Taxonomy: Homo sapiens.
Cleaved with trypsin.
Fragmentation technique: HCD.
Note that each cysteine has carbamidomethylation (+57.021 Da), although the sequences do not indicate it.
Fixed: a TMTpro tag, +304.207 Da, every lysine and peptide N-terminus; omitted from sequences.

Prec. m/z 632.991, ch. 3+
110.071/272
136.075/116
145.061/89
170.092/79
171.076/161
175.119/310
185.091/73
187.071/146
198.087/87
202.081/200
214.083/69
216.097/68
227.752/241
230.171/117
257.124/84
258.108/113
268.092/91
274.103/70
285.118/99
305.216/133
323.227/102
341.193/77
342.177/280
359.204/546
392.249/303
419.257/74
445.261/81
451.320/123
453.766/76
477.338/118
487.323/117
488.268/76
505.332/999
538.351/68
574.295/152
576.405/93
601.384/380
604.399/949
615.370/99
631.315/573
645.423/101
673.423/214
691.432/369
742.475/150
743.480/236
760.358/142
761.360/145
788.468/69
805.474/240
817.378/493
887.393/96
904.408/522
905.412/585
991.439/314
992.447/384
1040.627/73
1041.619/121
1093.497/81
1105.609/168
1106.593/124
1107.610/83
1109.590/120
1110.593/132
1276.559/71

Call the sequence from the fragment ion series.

Precursor (3+) at m/z 632.991: neutral mass 1895.951 Da.

y-ion ladder, read starting at the C-terminus, from H2O plus a proton (19.018):
y1 175.119: +156.101 = R
y3 359.204: +184.085 = perhaps P + S (order unknown)
y5 574.295: +215.091 = perhaps N + T, or Q + S (order unknown)
y6 631.315: +57.020 = G
y7 760.358: +129.043 = E
y8 817.378: +57.020 = G
y9 904.408: +87.030 = S
y10 991.439: +87.031 = S
MH+ exceeds the last y ion by 905.52, corresponding to an unread stretch

b-ion series, N-terminus onward, starting at 1.007 (a proton):
b1 392.249: +391.242 = S with the terminal +304.21
b2 505.332: +113.083 = L/I
b3 604.399: +99.067 = V
b4 691.432: +87.033 = S
b5 805.474: +114.042 = N

Between the cleavages of b 805.474 and y 991.439, by the precursor mass: 101.05 = T

The steps fix SLVSNTSSGEG(215.091 Da)(184.085 Da)R, where a mass stands for residues that they leave open. I and L are not distinguished.

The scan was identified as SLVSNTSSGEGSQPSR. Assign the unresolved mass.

Gap 215.091 -> SQ (215.091)
Gap 184.085 -> PS (184.085)
Total: 1895.951 Da calculated, 1895.951 Da from the precursor.

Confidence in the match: 99%
Identified fragments: {"internal SG": 145.061, "y1": 175.119, "internal PS": 185.091, "internal GE": 187.071, "internal NT-H2O": 198.087, "internal SN": 202.081, "internal NT": 216.097, "internal SGE": 274.103, "whole tag": 305.216, "y3-H2O": 341.193, "y3-NH3": 342.177, "y3": 359.204, "b1": 392.249, "a2": 477.338, "b2-H2O": 487.323, "b2": 505.332, "y5": 574.295, "a3": 576.405, "b3": 604.399, "y6": 631.315, "b4-H2O": 673.423, "b4": 691.432, "y7": 760.358, "b5": 805.474, "y8": 817.378, "y9-NH3": 887.393, "y9": 904.408, "y9 isotope": 905.412, "y10": 991.439, "y10 isotope": 992.447}